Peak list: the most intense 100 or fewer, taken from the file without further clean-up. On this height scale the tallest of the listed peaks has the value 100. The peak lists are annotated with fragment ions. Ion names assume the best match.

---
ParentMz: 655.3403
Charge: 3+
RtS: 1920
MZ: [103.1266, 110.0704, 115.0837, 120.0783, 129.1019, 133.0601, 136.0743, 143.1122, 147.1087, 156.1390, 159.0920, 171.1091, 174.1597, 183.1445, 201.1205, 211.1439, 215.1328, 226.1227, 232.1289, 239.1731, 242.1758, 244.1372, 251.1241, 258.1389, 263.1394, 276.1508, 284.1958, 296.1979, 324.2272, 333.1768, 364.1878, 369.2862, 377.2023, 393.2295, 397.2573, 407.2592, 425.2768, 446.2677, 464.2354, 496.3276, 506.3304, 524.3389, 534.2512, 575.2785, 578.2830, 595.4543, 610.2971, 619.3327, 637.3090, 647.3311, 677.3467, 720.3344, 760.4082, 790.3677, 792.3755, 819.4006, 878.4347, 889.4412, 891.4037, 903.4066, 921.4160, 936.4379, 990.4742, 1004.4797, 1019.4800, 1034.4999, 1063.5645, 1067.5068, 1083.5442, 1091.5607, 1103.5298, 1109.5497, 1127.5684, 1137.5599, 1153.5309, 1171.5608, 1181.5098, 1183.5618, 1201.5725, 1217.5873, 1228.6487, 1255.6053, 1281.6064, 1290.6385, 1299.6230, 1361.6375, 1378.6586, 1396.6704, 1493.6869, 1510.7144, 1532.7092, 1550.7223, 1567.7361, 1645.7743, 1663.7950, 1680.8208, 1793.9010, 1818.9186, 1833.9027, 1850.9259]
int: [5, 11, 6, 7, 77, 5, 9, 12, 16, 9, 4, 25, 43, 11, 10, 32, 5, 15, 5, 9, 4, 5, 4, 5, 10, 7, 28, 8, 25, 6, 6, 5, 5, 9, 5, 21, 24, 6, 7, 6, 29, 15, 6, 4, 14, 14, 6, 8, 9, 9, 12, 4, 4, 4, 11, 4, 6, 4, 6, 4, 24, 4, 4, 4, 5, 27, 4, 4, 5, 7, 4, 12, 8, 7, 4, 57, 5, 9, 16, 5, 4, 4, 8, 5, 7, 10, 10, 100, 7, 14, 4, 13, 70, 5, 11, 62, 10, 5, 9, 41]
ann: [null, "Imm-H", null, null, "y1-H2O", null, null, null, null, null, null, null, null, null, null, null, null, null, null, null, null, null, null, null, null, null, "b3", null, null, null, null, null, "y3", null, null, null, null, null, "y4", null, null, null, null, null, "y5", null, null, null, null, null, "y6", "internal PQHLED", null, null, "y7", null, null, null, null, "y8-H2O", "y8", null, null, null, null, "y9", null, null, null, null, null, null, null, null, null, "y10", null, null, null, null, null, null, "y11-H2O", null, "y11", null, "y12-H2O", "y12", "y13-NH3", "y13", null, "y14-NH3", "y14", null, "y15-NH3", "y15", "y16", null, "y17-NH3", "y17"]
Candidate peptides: {"LGLLGNPQHLEDVNSTEK": "99%"}
Modifications: none; Monoisotopic mass: 1963.0011 Da; Precursor error: -1.0 ppm; Explained intensity: 50%; Stretches of unproven order: T16-K18

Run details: The enzyme used for digestion was trypsin.